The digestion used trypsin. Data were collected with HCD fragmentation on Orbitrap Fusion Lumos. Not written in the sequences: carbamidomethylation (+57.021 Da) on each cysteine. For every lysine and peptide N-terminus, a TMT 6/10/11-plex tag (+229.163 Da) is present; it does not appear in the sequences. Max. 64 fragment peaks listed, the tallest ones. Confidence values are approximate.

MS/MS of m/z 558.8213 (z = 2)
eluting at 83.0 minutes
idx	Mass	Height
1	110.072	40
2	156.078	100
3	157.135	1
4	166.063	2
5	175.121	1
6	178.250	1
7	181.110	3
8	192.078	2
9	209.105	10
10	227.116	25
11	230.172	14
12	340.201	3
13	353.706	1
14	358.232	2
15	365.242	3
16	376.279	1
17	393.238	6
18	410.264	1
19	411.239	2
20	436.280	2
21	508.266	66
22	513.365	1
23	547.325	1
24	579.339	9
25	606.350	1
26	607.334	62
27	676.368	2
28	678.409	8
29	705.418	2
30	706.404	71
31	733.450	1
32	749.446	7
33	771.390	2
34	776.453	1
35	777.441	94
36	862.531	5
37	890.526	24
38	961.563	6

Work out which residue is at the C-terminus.
Histidine, written H.

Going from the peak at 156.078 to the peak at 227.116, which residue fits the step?
Spacing 71.038 -> alanine (A), residue mass 71.037.

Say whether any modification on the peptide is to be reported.
No, none.

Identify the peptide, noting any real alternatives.
YDVVALAH (confident, 99%)

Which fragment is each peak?
156.078 = y1+; 227.116 = y2+; 340.201 = y3+; 411.239 = y4+; 393.238 = b1+; 508.266 = b2+; 607.334 = b3+; 706.404 = b4+; 777.441 = b5+; 890.526 = b6+; 961.563 = b7+; 209.105 = y2-H2O+; 365.242 = a1+; 579.339 = a3+; 678.409 = a4+; 749.446 = a5+; 862.531 = a6+; 110.072 = imm(H); 230.172 = whole tag

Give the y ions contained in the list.
y1, y2, y3 and y4.

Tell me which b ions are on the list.
b1, b2, b3, b4, b5, b6 and b7.

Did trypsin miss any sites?
It has none.